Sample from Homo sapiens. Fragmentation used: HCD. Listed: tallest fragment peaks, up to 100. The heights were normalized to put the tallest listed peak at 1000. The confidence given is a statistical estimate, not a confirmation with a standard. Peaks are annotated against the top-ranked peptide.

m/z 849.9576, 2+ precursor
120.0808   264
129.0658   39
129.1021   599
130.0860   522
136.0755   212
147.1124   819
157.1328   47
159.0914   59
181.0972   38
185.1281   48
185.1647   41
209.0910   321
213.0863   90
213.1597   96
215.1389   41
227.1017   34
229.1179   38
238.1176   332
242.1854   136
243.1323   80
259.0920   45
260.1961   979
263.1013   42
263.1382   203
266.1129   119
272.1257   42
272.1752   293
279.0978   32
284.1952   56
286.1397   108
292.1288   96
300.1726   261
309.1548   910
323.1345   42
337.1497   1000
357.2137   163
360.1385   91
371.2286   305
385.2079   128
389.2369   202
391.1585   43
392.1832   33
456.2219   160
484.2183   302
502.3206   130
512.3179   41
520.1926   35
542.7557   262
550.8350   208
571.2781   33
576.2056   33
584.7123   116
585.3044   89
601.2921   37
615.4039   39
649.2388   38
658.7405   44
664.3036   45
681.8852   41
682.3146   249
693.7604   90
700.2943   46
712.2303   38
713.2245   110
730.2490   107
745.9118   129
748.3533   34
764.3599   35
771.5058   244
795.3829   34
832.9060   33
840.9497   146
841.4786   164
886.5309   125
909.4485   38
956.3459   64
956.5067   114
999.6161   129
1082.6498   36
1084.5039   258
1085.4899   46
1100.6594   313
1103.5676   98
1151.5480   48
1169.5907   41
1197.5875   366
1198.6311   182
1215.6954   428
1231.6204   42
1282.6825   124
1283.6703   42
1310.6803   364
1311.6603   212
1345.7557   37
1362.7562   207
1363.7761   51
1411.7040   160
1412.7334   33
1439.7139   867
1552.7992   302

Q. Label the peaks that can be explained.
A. immonium F at 120.0808; internal GA at 129.0658; y1-H2O at 129.1021; y1-NH3 at 130.0860; y1 at 147.1124; a2 at 181.0972; b2 at 209.0910; internal TL at 215.1389; internal LD at 229.1179; a3 at 238.1176; y2-H2O at 242.1854; internal LE at 243.1323; y2 at 260.1961; internal FD at 263.1013; b3 at 266.1129; a4 at 309.1548; b4 at 337.1497; y3-H2O at 371.2286; y3 at 389.2369; internal GAFD at 391.1585; a5 at 456.2219; b5 at 484.2183; y4 at 502.3206; internal RLLE at 512.3179; b10++ at 542.7557; y9++ at 550.8350; y5 at 615.4039; y11++ at 681.8852; b7 at 700.2943; y13++ at 745.9118; y6 at 771.5058; prec-H2O++ at 840.9497; y7 at 886.5309; y8 at 999.6161; y9-H2O at 1082.6498; b10 at 1084.5039; y9 at 1100.6594; a11 at 1169.5907; b11 at 1197.5875; y10 at 1215.6954; a12 at 1282.6825; b12 at 1310.6803; y11 at 1362.7562; b13 at 1439.7139; b14 at 1552.7992

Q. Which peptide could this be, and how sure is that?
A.
1. [-17.0265]-QPGAFDTLDRLLELK | 99%

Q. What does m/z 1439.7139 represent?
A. m/z 1439.7139: b13, the first 13 residues (QPGAFDTLDRLLE), charge 1+.

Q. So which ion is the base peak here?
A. The peak at m/z 337.1497 is b4: the first 4 residues (QPGA), charge 1+.